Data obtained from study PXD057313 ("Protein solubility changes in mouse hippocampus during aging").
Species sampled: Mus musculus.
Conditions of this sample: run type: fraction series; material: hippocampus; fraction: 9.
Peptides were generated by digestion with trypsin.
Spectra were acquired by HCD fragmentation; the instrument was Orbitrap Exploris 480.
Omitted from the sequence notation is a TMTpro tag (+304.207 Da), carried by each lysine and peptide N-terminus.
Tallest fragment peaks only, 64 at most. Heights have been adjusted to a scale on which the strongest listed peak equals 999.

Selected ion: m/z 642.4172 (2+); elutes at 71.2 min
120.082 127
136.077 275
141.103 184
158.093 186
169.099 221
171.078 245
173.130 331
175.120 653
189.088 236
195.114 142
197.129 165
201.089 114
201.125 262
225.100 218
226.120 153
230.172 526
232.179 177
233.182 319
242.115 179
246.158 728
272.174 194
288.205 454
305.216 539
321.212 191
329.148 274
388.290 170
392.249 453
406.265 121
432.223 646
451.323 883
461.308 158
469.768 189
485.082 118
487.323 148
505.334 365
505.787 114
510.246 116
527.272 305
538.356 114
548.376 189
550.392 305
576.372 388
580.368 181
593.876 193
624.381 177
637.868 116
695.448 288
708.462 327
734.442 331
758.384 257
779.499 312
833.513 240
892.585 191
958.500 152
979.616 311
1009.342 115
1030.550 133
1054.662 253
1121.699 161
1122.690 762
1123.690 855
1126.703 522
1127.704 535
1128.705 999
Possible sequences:
#1 SLAVASK - 0.55
Precursor neutral mass: 1282.820 Da
Fragment matches: 451.323 y1; 305.216 intact tag; 392.249 b1; 576.372 b3; 505.334 b2; 708.462 y4; 779.499 y5; 833.513 b6; 892.585 y6; 548.376 a3; 487.323 b2-H2O; 538.356 y2